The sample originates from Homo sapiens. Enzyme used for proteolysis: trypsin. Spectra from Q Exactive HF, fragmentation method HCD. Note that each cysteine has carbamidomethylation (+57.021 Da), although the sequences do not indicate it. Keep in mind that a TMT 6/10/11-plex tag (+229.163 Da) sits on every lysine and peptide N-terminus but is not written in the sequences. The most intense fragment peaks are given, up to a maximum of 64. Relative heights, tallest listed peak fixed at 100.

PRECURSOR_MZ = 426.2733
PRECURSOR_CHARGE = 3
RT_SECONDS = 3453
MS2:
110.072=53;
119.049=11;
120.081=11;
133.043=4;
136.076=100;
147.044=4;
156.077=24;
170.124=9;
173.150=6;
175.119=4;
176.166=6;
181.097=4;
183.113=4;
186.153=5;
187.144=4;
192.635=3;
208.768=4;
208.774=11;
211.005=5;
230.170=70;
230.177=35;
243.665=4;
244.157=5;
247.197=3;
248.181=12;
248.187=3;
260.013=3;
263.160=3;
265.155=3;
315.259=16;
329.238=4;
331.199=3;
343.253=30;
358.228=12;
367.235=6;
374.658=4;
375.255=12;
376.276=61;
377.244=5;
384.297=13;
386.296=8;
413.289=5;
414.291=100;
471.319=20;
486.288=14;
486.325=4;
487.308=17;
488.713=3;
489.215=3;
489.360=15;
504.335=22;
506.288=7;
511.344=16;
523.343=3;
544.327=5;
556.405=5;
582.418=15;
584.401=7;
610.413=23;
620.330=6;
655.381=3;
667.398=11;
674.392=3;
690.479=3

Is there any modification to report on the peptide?
Negative.

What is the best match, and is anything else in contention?
LAPVYQK (0.98)

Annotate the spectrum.
136.076: immonium Y
230.170: cleaved tag
244.157: y2-17^2+
315.259: a1
343.253: b1
376.276: y1
386.296: a2
414.291: b2
486.325: y2-18
487.308: y2-17
504.335: y2
511.344: b3
582.418: a4
610.413: b4
667.398: y3

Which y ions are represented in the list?
y1, y2 and y3.

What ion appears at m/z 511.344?
m/z 511.344: b3, the first 3 residues (LAP), charge 1+.

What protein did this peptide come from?
Transforming growth factor-beta-induced protein ig-h3 (TGFBI, Q15582), residues 670 to 676.

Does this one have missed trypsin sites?
Zero.